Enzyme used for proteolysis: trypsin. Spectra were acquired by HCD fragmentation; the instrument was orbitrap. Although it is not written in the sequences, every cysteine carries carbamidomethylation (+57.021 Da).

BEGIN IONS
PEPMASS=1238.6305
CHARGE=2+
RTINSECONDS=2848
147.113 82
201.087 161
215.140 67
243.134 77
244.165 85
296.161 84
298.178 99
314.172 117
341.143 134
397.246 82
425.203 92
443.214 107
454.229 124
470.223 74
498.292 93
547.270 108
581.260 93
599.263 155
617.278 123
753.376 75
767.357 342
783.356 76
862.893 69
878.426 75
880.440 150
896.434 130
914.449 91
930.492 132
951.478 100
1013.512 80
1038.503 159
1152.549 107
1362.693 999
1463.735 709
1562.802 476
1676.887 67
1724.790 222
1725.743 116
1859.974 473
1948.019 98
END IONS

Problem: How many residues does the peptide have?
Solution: 24 residues in total.

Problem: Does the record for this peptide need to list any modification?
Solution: No modifications to list.

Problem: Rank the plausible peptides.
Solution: ELAESSPSIVTPLNSAIGYEEAAK
P(correct): 0.99

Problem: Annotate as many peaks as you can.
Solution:
147.113 y1
201.087 int AE
215.140 a2
243.134 b2
296.161 b3-H2O
298.178 int PSI
314.172 b3
397.246 int PSIV
425.203 b4-H2O
443.214 b4
498.292 int PSIVT
547.270 y5
599.263 b6-H2O
617.278 b6
767.357 y7
783.356 b8-H2O
880.440 y8
896.434 b9-H2O
914.449 b9
930.492 y18++
951.478 y9
1013.512 b10
1038.503 y10
1152.549 y11
1362.693 y13
1463.735 y14
1562.802 y15
1859.974 y18